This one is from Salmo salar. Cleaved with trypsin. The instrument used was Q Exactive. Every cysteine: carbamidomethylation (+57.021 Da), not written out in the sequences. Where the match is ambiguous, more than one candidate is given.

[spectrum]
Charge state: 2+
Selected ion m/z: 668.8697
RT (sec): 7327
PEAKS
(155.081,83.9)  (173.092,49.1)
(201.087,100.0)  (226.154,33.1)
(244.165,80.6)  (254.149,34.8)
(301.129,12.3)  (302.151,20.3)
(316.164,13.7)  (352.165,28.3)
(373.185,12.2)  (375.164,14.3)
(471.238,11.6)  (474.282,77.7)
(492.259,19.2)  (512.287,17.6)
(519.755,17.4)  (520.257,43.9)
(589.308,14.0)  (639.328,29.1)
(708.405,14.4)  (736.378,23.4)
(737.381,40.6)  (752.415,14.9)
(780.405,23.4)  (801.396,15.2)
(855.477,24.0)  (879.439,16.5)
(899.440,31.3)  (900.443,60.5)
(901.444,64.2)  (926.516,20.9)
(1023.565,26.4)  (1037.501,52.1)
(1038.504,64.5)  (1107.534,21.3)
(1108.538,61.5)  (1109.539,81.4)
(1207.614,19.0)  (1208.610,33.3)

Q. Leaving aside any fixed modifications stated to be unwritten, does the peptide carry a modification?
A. Negative.

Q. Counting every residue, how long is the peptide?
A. 12 residues.

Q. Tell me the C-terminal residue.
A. K (lysine).

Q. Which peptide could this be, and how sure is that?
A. AELPAFGFFIPK
Estimated confidence: 99%
Other possibilities: nothing close

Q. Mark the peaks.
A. b2+ 201.087; y2+ 244.165; a2+ 173.092; internal-PAFGF 520.257; y2-H2O+ 226.154; internal-FGF 352.165; y9+ 1023.565; y7+ 855.477; y8+ 926.516; y9++ 512.287; y6+ 708.405; internal-PAF 316.164; internal-PAFG 373.185

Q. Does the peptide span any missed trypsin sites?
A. Missed cleavages: none.

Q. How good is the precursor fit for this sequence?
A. The error is +1.6 ppm, given a calculated m/z of 668.8686.